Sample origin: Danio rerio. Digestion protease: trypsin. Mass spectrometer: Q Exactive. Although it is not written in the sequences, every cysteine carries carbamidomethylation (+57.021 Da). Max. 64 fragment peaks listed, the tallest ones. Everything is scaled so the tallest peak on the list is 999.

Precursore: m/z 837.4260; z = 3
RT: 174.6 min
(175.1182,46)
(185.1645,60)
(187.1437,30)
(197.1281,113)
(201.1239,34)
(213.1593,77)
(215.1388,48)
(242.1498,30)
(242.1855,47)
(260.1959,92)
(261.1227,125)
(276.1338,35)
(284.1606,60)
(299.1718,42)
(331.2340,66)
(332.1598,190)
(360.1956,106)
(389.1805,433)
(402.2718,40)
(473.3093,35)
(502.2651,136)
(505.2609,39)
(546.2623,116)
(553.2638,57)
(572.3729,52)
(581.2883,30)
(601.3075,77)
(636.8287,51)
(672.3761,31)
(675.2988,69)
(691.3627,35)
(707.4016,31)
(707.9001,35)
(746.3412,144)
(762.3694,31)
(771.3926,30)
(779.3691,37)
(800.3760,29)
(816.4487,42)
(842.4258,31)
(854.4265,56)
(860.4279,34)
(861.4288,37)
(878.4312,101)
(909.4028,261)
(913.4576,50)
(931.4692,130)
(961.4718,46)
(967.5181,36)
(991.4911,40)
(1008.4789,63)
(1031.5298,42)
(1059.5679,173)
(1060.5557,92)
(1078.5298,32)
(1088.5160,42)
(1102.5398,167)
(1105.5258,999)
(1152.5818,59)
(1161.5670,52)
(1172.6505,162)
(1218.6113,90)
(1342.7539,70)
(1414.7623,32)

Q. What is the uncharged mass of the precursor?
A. 2509.256 Da, where the mass equals 3 times (m/z − 1.00728).

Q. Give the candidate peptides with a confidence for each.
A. GLQSDTLYTVTLIPVYAEGEGQR
Estimated confidence: 90%
Other possibilities: none in contention

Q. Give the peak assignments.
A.
175.1182,y1
360.1956,y3
546.2623,y5
675.2988,y6
746.3412,y7
909.4028,y8
1008.4789,y9
1105.5258,y10
553.2638,y10^2
1218.6113,y11
299.1718,b3
878.4312,b8
1078.5298,b10
1088.5160,y10-NH3
601.3075,y11-NH3^2
860.4279,b8-H2O
961.4718,b9-H2O
1161.5670,b11-H2O
187.1437,int(TL-CO)
197.1281,int(PV)
201.1239,int(TV)
215.1388,int(TL)
242.1498,int(LQ)
861.4288,b8-H2O M+1